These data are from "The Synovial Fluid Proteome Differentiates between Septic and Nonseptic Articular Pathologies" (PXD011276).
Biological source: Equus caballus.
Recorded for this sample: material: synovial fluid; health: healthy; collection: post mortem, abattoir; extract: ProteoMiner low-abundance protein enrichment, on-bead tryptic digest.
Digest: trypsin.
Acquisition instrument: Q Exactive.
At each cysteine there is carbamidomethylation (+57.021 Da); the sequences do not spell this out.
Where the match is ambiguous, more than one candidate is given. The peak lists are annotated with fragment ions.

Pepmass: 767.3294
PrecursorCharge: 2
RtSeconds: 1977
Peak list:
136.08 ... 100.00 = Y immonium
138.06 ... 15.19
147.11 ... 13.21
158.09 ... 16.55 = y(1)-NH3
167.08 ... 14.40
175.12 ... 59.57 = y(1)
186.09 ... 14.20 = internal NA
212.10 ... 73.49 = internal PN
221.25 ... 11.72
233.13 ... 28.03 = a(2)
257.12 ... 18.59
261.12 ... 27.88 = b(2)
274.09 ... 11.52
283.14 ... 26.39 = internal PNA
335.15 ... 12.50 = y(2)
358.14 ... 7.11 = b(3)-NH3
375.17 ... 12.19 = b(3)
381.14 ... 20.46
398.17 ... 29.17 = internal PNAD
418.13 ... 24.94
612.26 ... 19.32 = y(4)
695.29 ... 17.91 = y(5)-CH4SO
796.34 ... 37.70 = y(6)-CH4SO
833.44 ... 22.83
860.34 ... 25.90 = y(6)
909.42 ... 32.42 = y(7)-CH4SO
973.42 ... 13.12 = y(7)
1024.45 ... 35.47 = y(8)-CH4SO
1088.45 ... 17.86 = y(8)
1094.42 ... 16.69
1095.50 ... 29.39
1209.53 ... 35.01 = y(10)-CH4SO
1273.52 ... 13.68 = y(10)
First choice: YPNADLTM[Oxidation]NYCR, 0.99
Modifications: oxidation on M8 | Elemental formula: C64H96N18O22S2 | Calculated monoisotopic mass: 1532.6388 Da | Precursor mass error: +3.5 ppm | Share of listed intensity explained: 77% | Neutral mass: 1532.644 Da | Residues whose order the peaks leave open: Y1-P2, T7-M8, N9-Y10